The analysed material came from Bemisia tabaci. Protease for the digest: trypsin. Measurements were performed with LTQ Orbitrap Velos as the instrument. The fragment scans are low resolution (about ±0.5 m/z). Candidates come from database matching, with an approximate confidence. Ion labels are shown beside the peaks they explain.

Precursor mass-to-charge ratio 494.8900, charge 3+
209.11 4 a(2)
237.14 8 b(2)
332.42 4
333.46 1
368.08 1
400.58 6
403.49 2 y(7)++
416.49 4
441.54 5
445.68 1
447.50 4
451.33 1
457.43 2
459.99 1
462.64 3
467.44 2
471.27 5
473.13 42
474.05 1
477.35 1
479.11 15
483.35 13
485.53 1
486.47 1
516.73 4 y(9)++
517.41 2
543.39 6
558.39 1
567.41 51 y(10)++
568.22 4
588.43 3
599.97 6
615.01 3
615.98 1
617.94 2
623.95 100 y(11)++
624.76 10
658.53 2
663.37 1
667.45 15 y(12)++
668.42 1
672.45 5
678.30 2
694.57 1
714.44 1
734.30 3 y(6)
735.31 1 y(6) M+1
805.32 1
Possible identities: {"C[Methylthio]SITNIAC[Methylthio]LTHSK": "99%"}
Modifications: methylthio (MMTS) blocking on C1 and methylthio (MMTS) blocking on C8
Error: -1.2 ppm
Source protein: Peptidase A1 domain-containing protein (BEMITA_LOCUS9366, A0A9P0AFT4)
Position in protein: 103-115
Species: Bemisia tabaci